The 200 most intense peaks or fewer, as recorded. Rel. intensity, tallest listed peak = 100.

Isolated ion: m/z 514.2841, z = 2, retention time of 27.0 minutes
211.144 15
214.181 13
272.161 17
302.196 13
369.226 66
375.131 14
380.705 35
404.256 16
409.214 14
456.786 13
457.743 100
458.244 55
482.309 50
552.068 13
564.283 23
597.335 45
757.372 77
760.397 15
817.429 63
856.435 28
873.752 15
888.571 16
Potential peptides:
1. IPGPVC[Carbamidomethyl]K[Lactyl]GK	0.65
2. IPGPVC[Carbamidomethyl]KGK[Lactyl]	0.05
Identified fragments under the best match: b_2 = 211.144 | y_6^2+ = 380.705 | y_3 = 404.256 | y_7^2+ = 409.214 | y_8^2+ = 457.743 | y_8^2+ isotope = 458.244 | y_4 = 564.283 | y_6 = 760.397 | y_7 = 817.429

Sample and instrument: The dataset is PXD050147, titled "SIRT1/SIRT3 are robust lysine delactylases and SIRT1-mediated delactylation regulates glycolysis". This one is from Homo sapiens. Recorded for this sample: strain: HepG2; material: cells; health: hepatoblastoma; genotype: wild type; extract: lysine lactylation peptide enrichment (pan anti-Kla). Protease for the digest: trypsin. Which instrument and fragmentation? Q Exactive HF and HCD.